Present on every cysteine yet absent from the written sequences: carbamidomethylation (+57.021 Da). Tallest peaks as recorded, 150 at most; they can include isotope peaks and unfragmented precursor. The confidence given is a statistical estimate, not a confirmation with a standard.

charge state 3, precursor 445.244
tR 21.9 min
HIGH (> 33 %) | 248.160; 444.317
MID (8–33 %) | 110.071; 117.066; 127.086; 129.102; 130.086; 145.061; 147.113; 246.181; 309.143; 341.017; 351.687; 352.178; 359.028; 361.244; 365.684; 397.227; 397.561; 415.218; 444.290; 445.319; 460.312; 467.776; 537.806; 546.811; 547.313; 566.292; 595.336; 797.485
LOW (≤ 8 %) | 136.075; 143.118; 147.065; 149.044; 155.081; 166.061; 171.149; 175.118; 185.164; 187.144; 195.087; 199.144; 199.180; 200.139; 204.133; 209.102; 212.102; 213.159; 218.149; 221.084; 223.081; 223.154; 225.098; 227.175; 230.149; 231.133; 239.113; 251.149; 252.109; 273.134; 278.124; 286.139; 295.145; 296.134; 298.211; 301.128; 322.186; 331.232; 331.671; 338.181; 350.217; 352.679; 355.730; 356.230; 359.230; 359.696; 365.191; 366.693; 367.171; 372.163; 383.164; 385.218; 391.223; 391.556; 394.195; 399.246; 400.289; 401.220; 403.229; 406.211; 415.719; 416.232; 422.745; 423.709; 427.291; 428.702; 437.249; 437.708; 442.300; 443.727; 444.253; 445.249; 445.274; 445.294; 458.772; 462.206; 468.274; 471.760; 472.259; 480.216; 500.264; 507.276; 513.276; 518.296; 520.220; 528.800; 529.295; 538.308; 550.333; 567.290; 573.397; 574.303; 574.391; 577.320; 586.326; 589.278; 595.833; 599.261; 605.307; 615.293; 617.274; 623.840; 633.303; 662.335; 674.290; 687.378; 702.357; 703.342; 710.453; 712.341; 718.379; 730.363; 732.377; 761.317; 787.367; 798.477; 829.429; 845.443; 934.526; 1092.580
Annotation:
248.16  y2+
147.11  y1+
129.10  y1-H2O+
546.81  y10++
145.06  b2+
397.23  y11+++
130.09  y1-NH3+
117.07  a2+
361.24  y3+
397.56  y11+++ M+1
797.49  y7+
110.07  Imm-H
547.31  y10++ M+1
537.81  y10-H2O++
467.78  y8++
460.31  y4+
595.34  y11++
573.40  y5+
230.15  y2-H2O+
617.27  internal PGTHSH
427.29  internal LVLT
355.73  y6++
710.45  y6+
458.77  y8-H2O++
399.25  y7++
538.31  y10-H2O++ M+1
437.25  internal SHLV
480.22  internal PGTHS
338.18  internal SHL
518.30  y9++
468.27  y8++ M+1
437.71  b9++
278.12  internal GTH-H2O
296.13  internal GTH
416.23  y12+++
586.33  y11-H2O++
595.83  y11++ M+1
428.70  b9-H2O++
442.30  y4-H2O+
372.16  b8-H2O++
383.16  internal GTHS
231.13  y2-NH3+
356.23  y6++ M+1
212.10  internal GPG
350.22  internal HLV
Hits:
* SGPGTHSHLVLTK (99%)
PTMs: none
Formula: C58H96N18O18
Calculated mass: 1332.7150 Da
Cleavages seen: 12 of 12
Protein match: Olfactomedin-like protein 1 (OLFML1, Q6UWY5)
Position in protein: 284-296
Organism: Homo sapiens
Stretches of unproven order: none

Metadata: Organism(s): Homo sapiens. Sample details: clinical group: histologically normal; time: adult; material: ovary; extract: basic reversed-phase peptide fractionation; method: basic reversed-phase fractionation, LTQ Orbitrap Elite; fraction: 06. The peptide ions were fragmented by HCD.